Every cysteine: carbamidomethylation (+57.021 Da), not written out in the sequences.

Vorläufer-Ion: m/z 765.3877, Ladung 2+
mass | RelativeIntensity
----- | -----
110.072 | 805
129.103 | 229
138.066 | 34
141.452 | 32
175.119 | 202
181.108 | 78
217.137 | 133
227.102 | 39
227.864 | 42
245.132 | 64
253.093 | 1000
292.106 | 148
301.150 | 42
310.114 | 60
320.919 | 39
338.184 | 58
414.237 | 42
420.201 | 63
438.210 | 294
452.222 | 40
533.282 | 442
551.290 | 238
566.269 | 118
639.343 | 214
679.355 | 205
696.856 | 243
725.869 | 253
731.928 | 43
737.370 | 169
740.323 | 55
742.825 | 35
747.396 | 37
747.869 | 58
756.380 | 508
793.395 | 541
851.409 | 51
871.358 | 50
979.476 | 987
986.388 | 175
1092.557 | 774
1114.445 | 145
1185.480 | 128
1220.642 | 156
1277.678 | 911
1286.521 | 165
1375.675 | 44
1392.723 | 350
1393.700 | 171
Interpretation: HDGKLWNLNNYR 99%
Chemical formula: C68H100N22O19
Calculated mass: 1528.7535 Da
Share of listed intensity explained: 81%
Cleavages seen: 11 of 11
Organism: Homo sapiens
Fragment ions: 175.119 y1 +R, 338.184 y2 +Y, 452.222 y3 +N, 566.269 y4 +N, 679.355 y5 +L, 793.395 y6 +N, 979.476 y7 +W, 1092.557 y8 +L, 1220.642 y9 +K, 1277.678 y10 +G, 639.343 y10^2, 1392.723 y11 +D, 696.856 y11^2, 253.093 b2 +HD, 310.114 b3 +G, 438.210 b4 +K, 551.290 b5 +L, 737.370 b6 +W, 851.409 b7 +N, 1375.675 y11-NH3, 292.106 b3-H2O, 420.201 b4-H2O, 533.282 b5-H2O, 756.380 precursor-H2O^2, 301.150 int. DGK, 414.237 int. DGKL, 110.072 immonium H

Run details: The sample is from Homo sapiens. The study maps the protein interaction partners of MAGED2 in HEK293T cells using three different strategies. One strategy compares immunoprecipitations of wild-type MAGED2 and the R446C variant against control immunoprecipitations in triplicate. Recorded for this sample: strain: HEK293T; material: cells. The proteins were cleaved with trypsin. Ion dissociation was performed by HCD.